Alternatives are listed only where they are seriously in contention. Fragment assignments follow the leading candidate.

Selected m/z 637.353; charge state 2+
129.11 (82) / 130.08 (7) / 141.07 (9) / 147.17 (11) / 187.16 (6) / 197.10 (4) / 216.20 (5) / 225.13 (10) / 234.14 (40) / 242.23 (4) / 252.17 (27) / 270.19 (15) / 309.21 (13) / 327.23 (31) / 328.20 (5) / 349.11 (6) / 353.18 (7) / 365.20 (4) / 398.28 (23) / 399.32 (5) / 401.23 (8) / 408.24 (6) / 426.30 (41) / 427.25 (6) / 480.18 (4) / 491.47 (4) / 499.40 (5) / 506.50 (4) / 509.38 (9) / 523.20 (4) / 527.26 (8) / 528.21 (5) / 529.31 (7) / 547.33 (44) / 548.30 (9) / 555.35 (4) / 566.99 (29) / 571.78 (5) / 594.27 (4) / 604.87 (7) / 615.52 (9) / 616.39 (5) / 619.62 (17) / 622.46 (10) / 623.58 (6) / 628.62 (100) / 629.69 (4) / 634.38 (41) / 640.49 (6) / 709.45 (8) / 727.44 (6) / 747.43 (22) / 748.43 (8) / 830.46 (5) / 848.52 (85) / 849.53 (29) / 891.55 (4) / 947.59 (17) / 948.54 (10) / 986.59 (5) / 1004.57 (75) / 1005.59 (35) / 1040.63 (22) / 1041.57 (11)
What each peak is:
* 147.17 = y1 +K
* 234.14 = y2 +S
* 349.11 = y3 +D
* 547.33 = y5 +PT
* 634.38 = y6 +S
* 747.43 = y7 +L
* 848.52 = y8 +T
* 947.59 = y9 +V
* 1004.57 = y10 +G
* 566.99 = y11++ +K
* 270.19 = b2 +[+27.9949]-IK
* 327.23 = b3 +G
* 426.30 = b4 +V
* 527.26 = b5 +T
* 640.49 = b6 +L
* 727.44 = b7 +S
* 1040.63 = b10 +PTD
* 129.11 = y1-H2O
* 216.20 = y2-H2O
* 529.31 = y5-H2O
* 830.46 = y8-H2O
* 986.59 = y10-H2O
* 252.17 = b2-H2O
* 309.21 = b3-H2O
* 408.24 = b4-H2O
* 509.38 = b5-H2O
* 622.46 = b6-H2O
* 709.45 = b7-H2O
* 242.23 = a2
* 398.28 = a4
* 499.40 = a5
* 628.62 = precursor-H2O++
* 427.25 = b4 isotope
* 548.30 = y5 isotope
* 748.43 = y7 isotope
* 849.53 = y8 isotope
* 948.54 = y9 isotope
* 1005.59 = y10 isotope
* 1041.57 = b10 isotope
Putative IDs:
  [+27.9949]-IKGVTLSPTDSK: fairly high
Modified residues: formylation on the N-terminus
Theoretical neutral mass: 1272.6925 Da
Cleavages seen: 10 of 11
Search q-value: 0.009
Species: Ruminiclostridium cellulolyticum

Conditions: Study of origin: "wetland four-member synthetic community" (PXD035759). Sample conditions: organism: Ruminiclostridium cellulolyticum + Desulfovibrio vulgaris + Methanospirillum hungatei + Methanosaeta concilii; strain: H10 + Hildenborough + JF-1 + GP6; material: cells (quad-culture cell pellet); medium: modified VM medium with 10 g/L cellulose. Cleaved with trypsin. Spectra were acquired by HCD fragmentation; the instrument was LTQ Orbitrap Elite. MS2 resolution: low (0.5 m/z tolerance).